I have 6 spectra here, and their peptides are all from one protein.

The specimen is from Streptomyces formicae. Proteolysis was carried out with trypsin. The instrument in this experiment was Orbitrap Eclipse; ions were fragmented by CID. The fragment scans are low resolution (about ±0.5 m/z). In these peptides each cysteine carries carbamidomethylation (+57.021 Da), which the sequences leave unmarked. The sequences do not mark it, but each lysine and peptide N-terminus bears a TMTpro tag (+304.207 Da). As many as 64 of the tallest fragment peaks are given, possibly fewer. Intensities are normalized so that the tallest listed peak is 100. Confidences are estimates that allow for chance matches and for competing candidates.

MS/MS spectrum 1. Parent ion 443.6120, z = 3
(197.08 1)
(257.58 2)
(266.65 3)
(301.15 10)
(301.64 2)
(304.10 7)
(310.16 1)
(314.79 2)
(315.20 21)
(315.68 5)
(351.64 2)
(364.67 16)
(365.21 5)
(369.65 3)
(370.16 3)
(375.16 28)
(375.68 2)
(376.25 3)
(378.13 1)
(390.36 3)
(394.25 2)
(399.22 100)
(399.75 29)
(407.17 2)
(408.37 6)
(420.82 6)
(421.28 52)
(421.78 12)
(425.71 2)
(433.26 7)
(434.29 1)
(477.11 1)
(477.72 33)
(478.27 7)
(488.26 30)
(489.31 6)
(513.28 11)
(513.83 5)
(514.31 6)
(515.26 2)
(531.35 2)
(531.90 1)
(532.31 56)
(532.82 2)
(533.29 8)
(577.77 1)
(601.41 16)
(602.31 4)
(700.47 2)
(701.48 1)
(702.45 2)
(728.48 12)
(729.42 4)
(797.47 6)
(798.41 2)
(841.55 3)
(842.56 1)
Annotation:
301.15,y5++
304.10,y2
315.20,b4++
364.67,b5++
375.16,y3
376.25,b1
399.22,y7++
421.28,b6++
433.26,b2
434.29,b2 13C
477.72,b7++ or y9++
488.26,y4
489.31,y4 13C
513.28,b8++
532.31,b3
601.41,y5 or a4
700.47,y6
728.48,b5
729.42,b5 13C
797.47,y7
798.41,y7 13C
841.55,b6
842.56,b6 13C
Putative peptide: AGVPVLLAER, 99%

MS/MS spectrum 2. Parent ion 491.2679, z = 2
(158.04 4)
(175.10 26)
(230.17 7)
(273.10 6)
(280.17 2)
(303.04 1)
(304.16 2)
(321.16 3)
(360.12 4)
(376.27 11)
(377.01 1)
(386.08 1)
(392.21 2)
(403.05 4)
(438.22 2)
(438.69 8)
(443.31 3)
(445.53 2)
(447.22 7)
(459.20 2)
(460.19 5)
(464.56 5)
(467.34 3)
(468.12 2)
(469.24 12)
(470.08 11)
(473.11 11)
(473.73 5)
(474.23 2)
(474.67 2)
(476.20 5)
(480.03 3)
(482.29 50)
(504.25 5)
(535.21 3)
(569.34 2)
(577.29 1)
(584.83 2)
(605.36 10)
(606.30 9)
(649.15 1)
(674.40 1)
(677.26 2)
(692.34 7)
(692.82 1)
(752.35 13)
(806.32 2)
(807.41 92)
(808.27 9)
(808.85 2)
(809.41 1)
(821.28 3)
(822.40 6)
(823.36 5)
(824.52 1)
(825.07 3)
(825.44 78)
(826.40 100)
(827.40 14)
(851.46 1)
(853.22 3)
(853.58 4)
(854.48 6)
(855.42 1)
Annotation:
158.04,y1-NH3
175.10,y1
273.10,y2-NH3
360.12,y3-NH3
376.27,b1
447.22,b2
460.19,y4-H2O
482.29,prec-H2O++
504.25,b3
535.21,y5
605.36,b4
606.30,y6
692.34,b5
807.41,b6
808.27,b6 13C
Putative peptide: AAGTSDR, 99%

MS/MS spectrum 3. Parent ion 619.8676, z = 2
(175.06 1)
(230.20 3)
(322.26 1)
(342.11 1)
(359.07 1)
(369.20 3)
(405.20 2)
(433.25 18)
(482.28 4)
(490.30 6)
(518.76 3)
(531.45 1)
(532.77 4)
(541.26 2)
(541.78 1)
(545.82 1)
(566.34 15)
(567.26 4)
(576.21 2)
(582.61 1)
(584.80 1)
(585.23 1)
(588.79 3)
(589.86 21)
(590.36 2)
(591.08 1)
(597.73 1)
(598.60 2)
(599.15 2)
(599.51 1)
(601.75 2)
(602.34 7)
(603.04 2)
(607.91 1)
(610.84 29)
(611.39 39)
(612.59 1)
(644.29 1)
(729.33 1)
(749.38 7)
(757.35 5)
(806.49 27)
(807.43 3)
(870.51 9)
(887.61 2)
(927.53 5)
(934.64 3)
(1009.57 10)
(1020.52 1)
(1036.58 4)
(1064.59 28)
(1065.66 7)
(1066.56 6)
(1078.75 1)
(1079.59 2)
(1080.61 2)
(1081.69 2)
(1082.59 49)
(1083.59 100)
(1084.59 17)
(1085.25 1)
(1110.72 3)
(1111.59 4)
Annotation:
175.06,y1
369.20,y3
405.20,a1
433.25,b1
482.28,y4
490.30,b2
532.77,b8++
610.84,prec-H2O++
749.38,y7
757.35,b5
806.49,y8
807.43,y8 13C
870.51,b6
927.53,b7
1036.58,a8
1064.59,b8
1065.66,b8 13C
Putative peptide: QGPGLLGHR, 99%

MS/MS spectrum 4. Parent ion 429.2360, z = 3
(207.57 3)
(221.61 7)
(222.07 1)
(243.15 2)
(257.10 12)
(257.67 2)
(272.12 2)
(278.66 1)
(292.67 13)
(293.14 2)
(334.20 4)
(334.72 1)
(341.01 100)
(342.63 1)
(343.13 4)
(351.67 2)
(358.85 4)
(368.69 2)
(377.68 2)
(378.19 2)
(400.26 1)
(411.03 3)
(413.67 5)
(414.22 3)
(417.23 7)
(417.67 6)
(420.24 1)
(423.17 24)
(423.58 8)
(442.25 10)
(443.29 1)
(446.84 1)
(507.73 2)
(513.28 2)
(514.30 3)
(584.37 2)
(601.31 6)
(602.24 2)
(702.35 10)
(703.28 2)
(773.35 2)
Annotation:
221.61,b1++
257.10,b2++
272.12,y2
292.67,b3++ or y5-NH3++
334.20,b4-H2O++
351.67,y6++
413.67,y8-H2O++
442.25,b1
443.29,b1 13C
514.30,y4
601.31,y5
602.24,y5 13C
702.35,y6
703.28,y6 13C
773.35,y7
Putative peptide: HAATSNQPR, 99%

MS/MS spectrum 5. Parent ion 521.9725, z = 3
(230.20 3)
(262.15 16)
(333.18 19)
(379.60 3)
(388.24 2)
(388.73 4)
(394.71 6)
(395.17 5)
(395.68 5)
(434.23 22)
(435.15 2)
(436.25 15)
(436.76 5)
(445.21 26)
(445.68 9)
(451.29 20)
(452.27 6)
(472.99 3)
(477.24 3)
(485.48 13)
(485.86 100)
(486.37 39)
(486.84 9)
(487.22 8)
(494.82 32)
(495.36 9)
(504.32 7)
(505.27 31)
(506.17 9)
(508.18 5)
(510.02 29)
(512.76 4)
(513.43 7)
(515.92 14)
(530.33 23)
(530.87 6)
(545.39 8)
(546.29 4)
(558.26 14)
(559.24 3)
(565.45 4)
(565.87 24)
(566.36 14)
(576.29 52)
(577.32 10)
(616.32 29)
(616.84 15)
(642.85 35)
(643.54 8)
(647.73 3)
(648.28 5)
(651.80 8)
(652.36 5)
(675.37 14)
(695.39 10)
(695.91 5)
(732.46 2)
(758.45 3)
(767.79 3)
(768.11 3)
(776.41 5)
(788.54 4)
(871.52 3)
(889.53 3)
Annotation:
262.15,y2
333.18,y3
388.73,y8++
434.23,y4
435.15,y4 13C
436.25,b6-H2O++ or y9-H2O++
445.21,y9++ or b6++
485.86,b7-H2O++
494.82,b7++
505.27,y5
506.17,y5 13C
510.02,y10++
515.92,prec-H2O+++
530.33,b8++
545.39,y11++
558.26,y6-H2O
565.87,b9++
576.29,y6
577.32,y6 13C
616.32,b10++
642.85,b11-H2O++
651.80,b11++
675.37,y7 or b4
695.39,b12++
758.45,y8-H2O
776.41,y8
788.54,b5
Putative peptide: AVAELTVAATASR, 99%

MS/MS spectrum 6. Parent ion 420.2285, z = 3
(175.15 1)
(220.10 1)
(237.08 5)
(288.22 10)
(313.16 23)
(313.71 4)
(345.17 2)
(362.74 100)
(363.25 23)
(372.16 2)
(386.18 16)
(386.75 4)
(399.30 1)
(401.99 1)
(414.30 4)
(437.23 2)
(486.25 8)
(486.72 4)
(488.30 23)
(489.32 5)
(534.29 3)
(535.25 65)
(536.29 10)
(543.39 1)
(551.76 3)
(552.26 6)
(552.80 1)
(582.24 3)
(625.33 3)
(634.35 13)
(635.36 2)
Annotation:
175.15,y1
288.22,y2
313.16,y5++
362.74,y6++
386.18,b4++
414.30,prec-H2O+++
486.25,b6++
488.30,y4
489.32,y4 13C
535.25,b2
536.29,b2 13C
625.33,y5
634.35,b3
635.36,b3 13C
Putative peptide: DDVHAELR, 99%

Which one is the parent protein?
Monooxygenase (KY5_6676, A0A291QJQ1).

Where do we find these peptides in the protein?
AGVPVLLAER (26-35), HAATSNQPR (36-44), AAGTSDR (67-73), QGPGLLGHR (187-195), DDVHAELR (266-273), AVAELTVAATASR (347-359).

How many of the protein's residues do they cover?
covered=56; length=571 residues; coverage=10%